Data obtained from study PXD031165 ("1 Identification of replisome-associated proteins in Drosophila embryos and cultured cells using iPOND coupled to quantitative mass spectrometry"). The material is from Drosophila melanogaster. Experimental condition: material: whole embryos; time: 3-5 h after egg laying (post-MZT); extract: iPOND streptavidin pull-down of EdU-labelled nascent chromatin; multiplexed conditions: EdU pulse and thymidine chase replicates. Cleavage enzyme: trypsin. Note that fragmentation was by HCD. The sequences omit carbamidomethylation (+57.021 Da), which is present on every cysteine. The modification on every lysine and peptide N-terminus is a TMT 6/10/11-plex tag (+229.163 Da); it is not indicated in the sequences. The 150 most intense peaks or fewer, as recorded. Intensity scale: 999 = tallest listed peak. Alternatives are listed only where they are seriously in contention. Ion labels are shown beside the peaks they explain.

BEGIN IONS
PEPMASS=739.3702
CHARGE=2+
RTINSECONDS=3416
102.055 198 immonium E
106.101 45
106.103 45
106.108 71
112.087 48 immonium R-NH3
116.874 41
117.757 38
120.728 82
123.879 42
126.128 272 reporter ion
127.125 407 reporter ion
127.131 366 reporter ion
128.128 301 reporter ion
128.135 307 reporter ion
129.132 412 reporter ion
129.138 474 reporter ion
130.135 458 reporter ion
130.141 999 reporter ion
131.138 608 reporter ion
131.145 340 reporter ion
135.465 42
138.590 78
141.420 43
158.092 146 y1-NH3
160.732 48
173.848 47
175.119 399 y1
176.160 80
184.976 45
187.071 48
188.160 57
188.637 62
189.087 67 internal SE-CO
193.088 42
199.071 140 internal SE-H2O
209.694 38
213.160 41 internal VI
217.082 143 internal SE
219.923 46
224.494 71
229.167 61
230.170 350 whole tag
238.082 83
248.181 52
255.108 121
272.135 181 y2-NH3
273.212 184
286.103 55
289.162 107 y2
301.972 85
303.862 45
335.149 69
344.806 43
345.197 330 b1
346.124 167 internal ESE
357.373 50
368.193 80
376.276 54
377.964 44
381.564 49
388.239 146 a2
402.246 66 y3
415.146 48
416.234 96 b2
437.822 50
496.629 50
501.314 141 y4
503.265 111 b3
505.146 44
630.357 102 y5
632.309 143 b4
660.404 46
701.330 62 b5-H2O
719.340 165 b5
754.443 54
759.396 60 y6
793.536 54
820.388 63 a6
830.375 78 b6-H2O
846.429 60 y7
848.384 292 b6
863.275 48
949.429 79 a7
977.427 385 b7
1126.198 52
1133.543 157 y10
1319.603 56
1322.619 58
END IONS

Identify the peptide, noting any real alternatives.
1) DASESEEVINR (prob. 99%)

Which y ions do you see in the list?
y1, y2, y3, y4, y5, y6, y7 and y10.

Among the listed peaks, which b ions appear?
b1, b2, b3, b4, b5, b6 and b7.